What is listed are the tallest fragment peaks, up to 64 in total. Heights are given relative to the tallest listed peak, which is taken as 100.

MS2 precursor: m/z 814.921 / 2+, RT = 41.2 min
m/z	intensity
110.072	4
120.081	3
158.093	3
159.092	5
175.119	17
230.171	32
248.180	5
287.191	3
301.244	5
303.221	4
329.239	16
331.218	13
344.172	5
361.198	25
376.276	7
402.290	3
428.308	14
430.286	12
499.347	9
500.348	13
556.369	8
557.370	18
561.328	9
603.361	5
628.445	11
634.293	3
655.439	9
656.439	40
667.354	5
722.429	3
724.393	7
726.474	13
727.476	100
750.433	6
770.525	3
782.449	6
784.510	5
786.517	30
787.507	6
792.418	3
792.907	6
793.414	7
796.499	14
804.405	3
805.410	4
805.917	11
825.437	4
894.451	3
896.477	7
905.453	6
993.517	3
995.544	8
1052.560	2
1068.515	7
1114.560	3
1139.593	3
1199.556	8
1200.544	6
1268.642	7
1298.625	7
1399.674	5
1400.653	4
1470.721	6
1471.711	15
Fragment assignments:
* 175.119 = y(1)
* 361.198 = y(2)
* 634.293 = y(5)
* 804.405 = y(7)
* 905.453 = y(8)
* 1068.515 = y(9)
* 1199.556 = y(10)
* 1298.625 = y(11)
* 331.218 = b(1)
* 430.286 = b(2)
* 561.328 = b(3)
* 724.393 = b(4)
* 825.437 = b(5)
* 896.477 = b(6)
* 995.544 = b(7)
* 1052.560 = b(8)
* 1139.593 = b(9)
* 1268.642 = b(10)
* 158.093 = y(1)-17
* 344.172 = y(2)-17
* 303.221 = a(1)
* 402.290 = a(2)
* 805.917 = precursor-18^2+
* 159.092 = imm. W
* 230.171 = tag ion
Rank 1: (tmt)-TVMYTAVGSEWR (99%)
Molecular formula: C70[13C]4H114N17[15N]O21S | Calculated mass: 1627.8231 Da | Backbone bonds with an ion: 11 of 11 | Taxon: Rattus norvegicus | Measured neutral mass: 1627.827 Da | Residues the ladder does not order: none

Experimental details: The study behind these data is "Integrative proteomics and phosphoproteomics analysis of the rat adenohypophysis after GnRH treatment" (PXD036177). Source species: Rattus norvegicus. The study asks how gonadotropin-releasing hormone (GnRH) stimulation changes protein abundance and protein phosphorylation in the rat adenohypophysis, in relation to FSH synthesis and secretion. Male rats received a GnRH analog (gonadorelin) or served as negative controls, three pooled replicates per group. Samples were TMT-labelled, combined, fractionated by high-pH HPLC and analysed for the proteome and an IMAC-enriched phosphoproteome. Experimental condition: material: adenohypophysis; multiplexed conditions: negative control and GnRH (gonadorelin) treated. For digestion, trypsin was used. The instrument was Q Exactive HF, and the fragmentation method was HCD.